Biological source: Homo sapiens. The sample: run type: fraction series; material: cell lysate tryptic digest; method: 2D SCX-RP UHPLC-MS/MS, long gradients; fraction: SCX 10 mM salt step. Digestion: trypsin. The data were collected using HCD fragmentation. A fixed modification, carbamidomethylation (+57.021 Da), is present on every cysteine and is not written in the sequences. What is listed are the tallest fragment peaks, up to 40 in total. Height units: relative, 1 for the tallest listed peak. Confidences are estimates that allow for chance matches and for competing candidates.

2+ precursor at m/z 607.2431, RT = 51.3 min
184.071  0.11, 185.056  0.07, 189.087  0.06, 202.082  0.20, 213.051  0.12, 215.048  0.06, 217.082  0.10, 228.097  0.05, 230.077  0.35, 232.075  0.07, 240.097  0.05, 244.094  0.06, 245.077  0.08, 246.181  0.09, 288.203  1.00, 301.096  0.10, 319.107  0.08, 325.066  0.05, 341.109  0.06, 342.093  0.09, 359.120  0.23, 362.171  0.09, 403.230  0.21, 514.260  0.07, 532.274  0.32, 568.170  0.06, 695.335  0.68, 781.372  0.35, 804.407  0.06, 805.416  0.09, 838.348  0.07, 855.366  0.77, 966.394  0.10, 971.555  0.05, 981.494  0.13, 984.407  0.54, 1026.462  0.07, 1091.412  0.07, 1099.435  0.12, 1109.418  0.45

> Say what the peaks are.
mz,ion
288.203,y2 +IR
403.230,y3 +D
532.274,y4 +E
695.335,y5 +Y
855.366,y6 +C
984.407,y7 +Q(deam)
1099.435,y8 +D
230.077,b2 +ND
359.120,b3 +Q(deam)
514.260,y4-H2O
966.394,y7-H2O
213.051,b2-NH3
341.109,b3-H2O
342.093,b3-NH3
202.082,a2
217.082,int. DQ(deam)-CO
245.077,int. DQ(deam)
568.170,int. DQ(deam)CY

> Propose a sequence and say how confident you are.
NDQ(deam)CYEDIR [0.99]